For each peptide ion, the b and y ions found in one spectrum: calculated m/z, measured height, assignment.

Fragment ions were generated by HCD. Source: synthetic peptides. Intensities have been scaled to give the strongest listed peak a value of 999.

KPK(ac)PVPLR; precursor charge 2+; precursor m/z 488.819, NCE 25
175.119 130 y1
226.155 120 b2
376.245 80 y6++
385.256 50 y3
396.261 190 b3
424.771 999 y7++
581.377 609 y5
592.382 60 b5
751.482 200 y6
802.519 120 b7
848.535 280 y7

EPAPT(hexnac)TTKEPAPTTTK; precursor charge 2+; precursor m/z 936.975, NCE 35
147.113 160 y1
227.103 70 b2
248.160 240 y2
298.140 40 b3
349.208 200 y3
547.309 659 y5
618.346 40 y6
715.398 999 y7
844.441 290 y8
972.536 260 y9
1073.584 280 y10

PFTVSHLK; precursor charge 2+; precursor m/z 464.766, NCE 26
147.113 120 y1
245.128 340 b2
260.197 80 y2
335.171 70 b6++
346.176 80 b3
391.713 30 b7++
397.256 40 y3
416.240 40 y7++
445.245 10 b4
484.288 150 y4
532.277 20 b5
583.356 170 y5
669.336 60 b6
684.404 999 y6
782.420 50 b7
831.472 519 y7

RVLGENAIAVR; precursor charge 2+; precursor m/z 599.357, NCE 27
175.119 999 y1
256.177 90 b2
370.706 120 b7++
427.248 200 b8++
462.767 230 b9++
555.325 280 b5
643.389 370 y6
740.405 270 b7
829.453 200 y8
853.489 410 b8
924.526 629 b9
942.537 270 y9
1023.595 899 b10
1041.605 659 y10

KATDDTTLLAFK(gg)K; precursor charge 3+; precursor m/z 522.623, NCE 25
147.113 20 y1
268.663 10 y3++
304.182 60 y4++
360.724 160 y5++
367.172 20 b7++
389.251 100 y2
417.266 50 y6++
423.714 80 b8++
480.256 80 b9++
515.774 30 b10++
531.241 30 b5
536.319 509 y3
607.356 999 y4
632.289 70 b6
710.378 10 b12++
720.440 589 y5
733.336 549 b7
833.524 100 y6
846.420 799 b8
934.572 10 y7
959.504 120 b9
1030.542 30 b10

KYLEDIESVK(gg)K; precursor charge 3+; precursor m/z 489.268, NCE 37
147.113 100 y1
292.166 80 b2
389.251 819 y2
405.250 180 b3
488.319 170 y3
534.292 130 b4
575.351 519 y4
649.319 999 b5
704.394 260 y5
762.403 230 b6
891.446 40 b7

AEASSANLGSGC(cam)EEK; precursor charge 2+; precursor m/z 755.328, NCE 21
147.113 60 y1
201.087 270 b2
272.124 200 b3
276.155 60 y2
359.156 150 b4
405.198 40 y3
446.188 60 b5
517.225 140 b6
565.229 50 y4
576.253 20 y11++
619.770 120 y12++
622.250 170 y5
631.268 100 b7
655.288 500 y13++
709.282 200 y6
719.809 40 y14++
744.352 340 b8
766.304 999 y7
801.374 50 b9
879.388 240 y8
888.406 40 b10
945.427 10 b11
993.431 370 y9
1064.468 210 y10
1105.458 20 b12
1151.500 200 y11
1234.500 30 b13
1238.532 180 y12
1309.569 110 y13
1363.543 30 b14

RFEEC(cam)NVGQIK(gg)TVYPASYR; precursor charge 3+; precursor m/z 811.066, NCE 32
175.119 70 y1
297.156 20 y5++
304.177 20 b2
338.182 20 y2
361.650 20 b5++
378.687 10 y6++
418.671 50 b6++
425.214 30 y3
433.219 60 b3
468.206 70 b7++
496.251 30 y4
496.716 40 b8++
560.746 20 b9++
562.262 120 b4
593.304 709 y5
599.814 70 y9++
617.288 30 b10++
656.356 30 y10++
722.293 90 b5
738.357 50 b11++
756.367 629 y6
836.336 440 b6
855.436 420 y7
935.404 240 b7
956.484 999 y8
992.425 300 b8
1120.484 569 b9
1198.621 420 y9
1233.568 330 b10
1311.706 130 y10
1439.764 20 y11
1475.706 10 b11
1496.786 30 y12

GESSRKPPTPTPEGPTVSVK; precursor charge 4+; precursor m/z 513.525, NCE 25
147.113 40 y1
187.071 30 b2
246.181 10 y2
315.695 360 y6++
333.213 90 y3
344.205 130 y7++
346.517 30 b10+++
380.200 50 b11+++
412.551 30 b12+++
432.282 120 y4
455.565 30 b13+++
457.253 190 y9++
470.746 100 b9++
474.572 30 b14+++
519.272 30 b10++
533.329 210 y5
540.606 10 b16+++
556.303 30 y11++
569.796 999 b11++
618.323 20 b12++
630.382 210 y6
645.331 20 b6
682.844 380 b13++
687.404 300 y7
711.355 420 b14++
810.405 30 b16++
816.446 50 y8
913.499 70 y9

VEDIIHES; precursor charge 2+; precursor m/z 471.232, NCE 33
106.050 10 y1
229.118 360 b2
235.092 20 y2
344.145 150 b3
372.151 999 y3
485.235 220 y4
598.320 90 y5
713.346 430 y6
842.389 340 y7

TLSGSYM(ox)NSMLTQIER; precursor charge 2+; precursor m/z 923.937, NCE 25
175.119 140 y1
215.139 280 b2
302.171 80 b3
304.162 350 y2
417.246 280 y3
545.304 240 y4
646.352 599 y5
701.329 120 y11++
759.436 430 y6
773.355 120 y13++
816.871 999 y14++
890.476 290 y7
977.508 360 y8
1088.439 120 b10
1091.551 470 y9
1201.523 80 b11
1238.587 519 y10
1401.650 310 y11
1488.682 120 y12
1545.704 130 y13
1632.736 370 y14

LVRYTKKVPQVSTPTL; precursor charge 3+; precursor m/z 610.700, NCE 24
132.102 430 y1
233.150 50 y2
330.202 420 y3
431.250 20 y4
445.285 30 b7++
494.819 170 b8++
543.345 10 b9++
599.364 30 y11++
607.374 50 b10++
656.909 150 b11++
700.425 90 b12++
750.948 999 b13++
761.467 20 b6
799.475 20 b14++
842.462 20 y8
849.999 709 b15++
859.004 20 y15++
988.630 40 b8